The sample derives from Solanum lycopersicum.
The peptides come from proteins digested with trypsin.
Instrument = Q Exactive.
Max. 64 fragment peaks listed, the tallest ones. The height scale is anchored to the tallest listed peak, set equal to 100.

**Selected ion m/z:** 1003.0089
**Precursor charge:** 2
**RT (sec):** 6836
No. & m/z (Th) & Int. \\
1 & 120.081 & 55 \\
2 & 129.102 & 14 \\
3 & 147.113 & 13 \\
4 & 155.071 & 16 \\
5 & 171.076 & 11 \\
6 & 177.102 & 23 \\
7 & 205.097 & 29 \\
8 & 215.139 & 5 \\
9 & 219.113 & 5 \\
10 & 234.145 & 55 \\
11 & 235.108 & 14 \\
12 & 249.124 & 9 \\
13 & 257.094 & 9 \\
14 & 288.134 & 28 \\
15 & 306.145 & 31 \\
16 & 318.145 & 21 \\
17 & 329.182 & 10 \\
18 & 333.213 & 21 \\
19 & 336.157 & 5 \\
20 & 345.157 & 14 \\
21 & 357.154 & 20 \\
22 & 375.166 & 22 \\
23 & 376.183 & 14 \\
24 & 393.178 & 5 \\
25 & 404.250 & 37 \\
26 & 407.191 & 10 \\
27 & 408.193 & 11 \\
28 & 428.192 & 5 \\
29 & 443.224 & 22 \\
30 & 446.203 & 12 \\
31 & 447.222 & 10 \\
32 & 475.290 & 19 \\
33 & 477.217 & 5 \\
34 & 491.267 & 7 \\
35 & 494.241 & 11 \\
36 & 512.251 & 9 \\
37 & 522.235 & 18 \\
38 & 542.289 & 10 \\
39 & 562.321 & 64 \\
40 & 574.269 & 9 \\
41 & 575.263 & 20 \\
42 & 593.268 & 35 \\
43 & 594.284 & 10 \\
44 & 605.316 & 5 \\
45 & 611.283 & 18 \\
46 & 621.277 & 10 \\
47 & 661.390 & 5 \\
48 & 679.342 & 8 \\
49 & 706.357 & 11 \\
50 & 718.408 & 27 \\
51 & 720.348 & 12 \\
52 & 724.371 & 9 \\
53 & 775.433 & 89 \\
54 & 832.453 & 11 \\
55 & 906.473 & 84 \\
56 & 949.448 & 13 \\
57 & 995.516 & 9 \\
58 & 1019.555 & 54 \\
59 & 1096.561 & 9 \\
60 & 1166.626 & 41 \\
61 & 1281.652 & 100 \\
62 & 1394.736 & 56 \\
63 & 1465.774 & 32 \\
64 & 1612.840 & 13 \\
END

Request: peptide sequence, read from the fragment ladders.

For precursor m/z 1003.0089 and charge 2+: neutral mass 2004.003 Da.

y ions read from the C-terminal end; the starting point is water plus a proton (19.018):
y1 147.113: +128.095 = K
y2 234.145: +87.032 = S
y3 333.213: +99.068 = V
y4 404.250: +71.037 = A
y5 475.290: +71.040 = A
y6 562.321: +87.031 = S
y7 661.390: +99.069 = V
y8 718.408: +57.018 = G
y9 775.433: +57.025 = G
y10 906.473: +131.040 = M
y11 1019.555: +113.082 = L/I
y12 1166.626: +147.071 = F
y13 1281.652: +115.026 = D
y14 1394.736: +113.084 = L/I
y15 1465.774: +71.038 = A
y16 1612.840: +147.066 = F
MH+ minus the last y ion: 392.17 = residues not identified by this step

b ions: N-terminus first, starting mass one proton (1.007):
b2 205.097: +204.090 = a gap that could be F + G
b3 306.145: +101.048 = T
b4 393.178: +87.033 = S
b6 611.283: +218.105 = a gap that could be A + F
b7 724.371: +113.088 = L/I

Sequence with mass gaps: [204.090 Da]TSFALDFLMGGVSAAVSK. L stands for leucine or isoleucine, which have the same mass.

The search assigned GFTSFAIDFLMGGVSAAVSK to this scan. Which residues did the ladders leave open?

204.090: GF, 204.090 by calculation
Its calculated mass is 2004.003 Da, and the precursor gives 2004.003.

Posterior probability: 0.99
Explained peaks:
m/z 147.11: y1
m/z 234.15: y2
m/z 333.21: y3
m/z 404.25: y4
m/z 475.29: y5
m/z 562.32: y6
m/z 661.39: y7
m/z 718.41: y8
m/z 775.43: y9
m/z 906.47: y10
m/z 1019.56: y11
m/z 1166.63: y12
m/z 1281.65: y13
m/z 1394.74: y14
m/z 1465.77: y15
m/z 1612.84: y16
m/z 205.10: b2
m/z 306.15: b3
m/z 393.18: b4
m/z 611.28: b6
m/z 724.37: b7
m/z 129.10: y1-H2O
m/z 288.13: b3-H2O
m/z 375.17: b4-H2O
m/z 522.24: b5-H2O
m/z 593.27: b6-H2O
m/z 706.36: b7-H2O
m/z 177.10: a2
m/z 219.11: internal FA
m/z 235.11: internal SF
m/z 249.12: internal FT
m/z 318.15: internal FTS-H2O
m/z 329.18: internal VSAA
m/z 336.16: internal FTS
m/z 345.16: internal MGGV
m/z 407.19: internal TSFA
m/z 447.22: internal FAID
m/z 120.08: immonium F